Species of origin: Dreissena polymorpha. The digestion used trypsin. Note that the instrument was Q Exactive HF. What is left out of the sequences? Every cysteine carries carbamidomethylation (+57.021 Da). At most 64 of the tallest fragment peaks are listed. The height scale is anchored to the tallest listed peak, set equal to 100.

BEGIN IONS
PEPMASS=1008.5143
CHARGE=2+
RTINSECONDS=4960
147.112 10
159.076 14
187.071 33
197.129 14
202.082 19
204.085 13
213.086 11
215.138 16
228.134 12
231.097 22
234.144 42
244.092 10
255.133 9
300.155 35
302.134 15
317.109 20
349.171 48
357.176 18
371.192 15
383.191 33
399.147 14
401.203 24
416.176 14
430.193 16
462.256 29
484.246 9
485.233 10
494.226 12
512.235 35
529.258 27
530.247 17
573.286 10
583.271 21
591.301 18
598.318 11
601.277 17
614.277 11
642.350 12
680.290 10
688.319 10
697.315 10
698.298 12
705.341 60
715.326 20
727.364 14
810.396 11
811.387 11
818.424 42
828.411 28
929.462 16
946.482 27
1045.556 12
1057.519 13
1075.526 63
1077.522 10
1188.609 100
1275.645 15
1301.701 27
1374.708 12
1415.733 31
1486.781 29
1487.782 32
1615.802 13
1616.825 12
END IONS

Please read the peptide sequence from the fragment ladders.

With a charge of 2+, the precursor at m/z 1008.5143 amounts to 2015.014 Da as a neutral molecule.

y ladder (C-terminus first), start = water + proton (19.018):
y1 147.112: +128.094 = K
y2 234.144: +87.032 = S
y3 349.171: +115.027 = D
y4 462.256: +113.085 = L/I
y5 591.301: +129.045 = E
y6 705.341: +114.040 = N
y7 818.424: +113.083 = L/I
y8 946.482: +128.058 = Q
y9 1075.526: +129.044 = E
y10 1188.609: +113.083 = L/I
y11 1301.701: +113.092 = L/I
y12 1415.733: +114.032 = N
y13 1486.781: +71.048 = A
The last y ion falls 529.24 short of MH+, which corresponds to unidentified residues

b series, read from the N-terminus, beginning at a proton (1.007):
b 187.071: +186.064 = a mass that would fit W, or A + D, or E + G
b 300.155: +113.084 = L/I
b 401.203: +101.048 = T
b 530.247: +129.044 = E
b 601.277: +71.030 = A
b 715.326: +114.049 = N
b 828.411: +113.085 = L/I

Putting the steps together: <gap 186.064>LTEANLLEQLNELDSK. This is not a full sequence. Mass does not tell L from I, so L stands for either.

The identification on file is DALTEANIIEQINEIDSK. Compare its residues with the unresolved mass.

- DA: calculated 186.064, observed 186.064
Whole peptide: calculated 2015.006 Da, measured 2015.014.

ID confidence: 99%
Fragment ions:
147.112: y1
159.076: a2
187.071: b2
197.129: internal LT-H2O
213.086: internal TE-H2O
215.138: internal LT
228.134: internal NI
231.097: internal TE
234.144: y2
244.092: internal NE
300.155: b3
302.134: internal TEA
349.171: y3
357.176: internal INE
371.192: internal IEQ
383.191: b4-H2O
401.203: b4
416.176: internal TEAN
462.256: y4
485.233: internal EQIN
512.235: b5-H2O
529.258: y9-H2O++
530.247: b5
573.286: y5-H2O
583.271: b6-H2O
591.301: y5
601.277: b6
642.350: y11-H2O++
688.319: y6-NH3
697.315: b7-H2O
698.298: b7-NH3
705.341: y6
715.326: b7
810.396: b8-H2O
811.387: b8-NH3
818.424: y7
828.411: b8
929.462: y8-NH3
946.482: y8
1057.519: y9-H2O
1075.526: y9
1188.609: y10
1301.701: y11
1415.733: y12
1486.781: y13
1487.782: y13 isotope
1615.802: y14
Likely also present: NSDIVIVTENIVENTVEK [z=2] - b2 202.082, b3 317.109, b4 430.193, y9 1045.556, y11 1275.645, y12 1374.708